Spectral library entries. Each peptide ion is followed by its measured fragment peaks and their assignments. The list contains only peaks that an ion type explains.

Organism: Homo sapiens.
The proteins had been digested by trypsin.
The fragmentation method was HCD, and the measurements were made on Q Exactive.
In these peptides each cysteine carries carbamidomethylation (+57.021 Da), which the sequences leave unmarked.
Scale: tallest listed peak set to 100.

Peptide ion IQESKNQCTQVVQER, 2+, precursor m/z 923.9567
<peaks>
175.119:22 y1
216.134:9 internal-SK
225.123:9 b2-17
242.149:39 b2
258.108:7 internal-QE
304.161:13 y2
327.165:7 internal-ESK-18
345.140:4 internal-QES
345.176:7 internal-ESK
371.192:20 b3
414.210:1 y3-18
415.194:4 y3-17
432.219:38 y3
440.212:2 b4-18
458.224:8 b4
473.236:2 internal-QESK
531.287:36 y4
568.309:2 b5-18
586.318:8 b5
630.356:19 y5
682.352:6 b6-18
683.332:9 b6-17
686.832:2 y11-17^2
695.346:17 y11^2
700.361:15 b6
729.856:3 y12-18^2
730.352:6 y12-17^2
738.862:35 y12^2
758.414:13 y6
794.377:15 y13-18^2
803.383:33 y13^2
811.395:3 b7-17
828.420:9 b7
858.404:11 y14-18^2
858.902:22 y14-17^2
867.414:17 y14^2
914.951:15 p-18^2
915.443:57 p-17^2
988.452:5 b8
1002.467:3 y8-17
1019.491:45 y8
1089.496:3 b9
1129.540:3 y9-18
1130.518:8 y9-17
1147.550:44 y9
1217.555:5 b10
1244.568:12 y10-17
1261.593:100 y10
1299.599:3 b11-17
1316.619:9 b11
1372.662:2 y11-17
1389.687:15 y11
1398.669:3 b12-17
1415.684:8 b12
1459.685:4 y12-17
1476.719:25 y12
1543.746:3 b13
1587.750:2 y13-18
1588.739:5 y13-17
1605.762:29 y13
1672.794:4 b14
</peaks>
Reliability: very high

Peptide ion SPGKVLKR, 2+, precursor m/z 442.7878
<peaks>
112.087:13 immonium R-17
157.097:40 a2
157.108:6 y1-18
158.092:5 y1-17
175.119:74 y1
185.092:23 b2
224.103:7 b3-18
350.745:37 y6^2
370.209:6 b4
399.271:100 y7^2
416.299:15 y3
433.781:5 p-18^2
515.366:54 y4
643.462:25 y5
700.482:79 y6
797.535:4 y7
</peaks>
Reliability: very high

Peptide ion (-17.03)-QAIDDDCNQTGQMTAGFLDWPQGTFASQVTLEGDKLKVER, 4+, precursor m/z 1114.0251
<peaks>
101.071:2 immonium Q
120.081:12 immonium F
159.092:17 immonium W
175.119:6 y1
186.087:3 internal-GQ
205.097:3 internal-GF
226.119:6 internal-PQ
229.118:4 internal-ID
268.165:6 a3
287.135:2 y2-17
296.160:7 b3
304.161:3 y2
344.144:4 internal-IDD
346.088:7 internal-DDD
376.186:3 internal-FLD
403.230:3 y3
411.187:6 b4
433.208:5 internal-GFLD
459.172:3 internal-IDDD
526.214:5 b5
531.325:4 y4
602.292:2 internal-PQGTFA
641.240:7 b6
735.060:26 y20^3
772.502:7 y6
797.086:7 y21^3
801.269:2 b7
801.448:4 y14^2
836.966:5 y15^2
910.500:6 y16^2
944.556:7 y8
961.022:4 y17^2
989.532:19 y18^2
1025.361:2 b9-18
1026.343:3 b9-17
1043.372:10 b9
1045.051:4 y19-17^2
1053.564:6 y19^2
1073.600:4 y9
1093.080:7 y20-18^2
1102.087:100 y20^2
1126.410:3 b10-18
1127.396:5 b10-17
1144.420:9 b10
1195.127:23 y21^2
1244.134:3 y22-17^2
1252.641:19 y22^2
1287.727:8 y11
1300.671:3 y23-17^2
1309.184:10 y23^2
1312.476:3 b12-17
1386.793:2 y12
1411.228:10 y25^2
1446.749:5 y26^2
1460.538:4 b13
1497.271:3 y27^2
1601.885:3 y14
</peaks>
Reliability: very high

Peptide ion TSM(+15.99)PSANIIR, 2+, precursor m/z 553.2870
<peaks>
141.066:1 internal-SA-18
159.076:1 internal-SA
161.092:3 a2
175.119:7 y1
185.092:1 internal-PS
189.087:3 b2
235.074:1 internal-SM(+15.99)
245.095:2 internal-M(+15.99)P
272.124:2 b3-64
288.203:3 y2
318.111:4 b3-18
336.122:3 b3
370.173:1 internal-PSAN
385.729:7 y7^2
401.287:1 y3
427.247:10 y8-64^2
450.241:2 y8-18^2
459.246:4 y8^2
483.255:1 internal-PSANI
515.329:2 y4
521.287:10 p-64^2
586.366:5 y5
673.397:8 y6
752.440:2 y7-18
753.426:2 y7-17
770.450:100 y7
853.487:4 y8-64
917.486:4 y8
</peaks>
Reliability: very high

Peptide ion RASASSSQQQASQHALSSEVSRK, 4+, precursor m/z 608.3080
<peaks>
101.071:62 immonium Q
110.071:28 immonium H
129.102:34 y1-18
147.113:14 y1
158.092:20 b3^2
198.087:10 internal-SQ-18
216.098:14 internal-SQ
257.124:14 internal-QQ
271.637:9 b6-18^2
315.153:19 b7-18^2
326.145:10 internal-SQQ-18
344.156:10 internal-SQQ
379.182:11 b8-18^2
386.215:23 b4
390.246:11 y3
452.216:12 b9^2
455.237:17 b5-18
473.246:48 b5
489.314:19 y4
507.238:25 b10-18^2
532.282:14 a6
542.268:35 b6-18
542.758:15 b11-18^2
557.304:21 y10^2
560.278:72 b6
618.356:9 y5
619.314:12 a7
629.299:37 b7-18
647.308:56 b7
664.847:44 y12^2
700.366:100 y13^2
705.388:22 y6
747.373:19 a8
755.391:30 y14-18^2
755.885:67 y14-17^2
764.395:43 y14^2
775.367:52 b8
792.419:53 y7
819.420:29 y15-18^2
828.423:33 y15^2
875.428:24 a9
883.942:24 y16-17^2
903.423:20 b9
905.504:38 y8
976.542:38 y9
1013.472:11 b10-18
1113.598:16 y10
</peaks>
Reliability: very high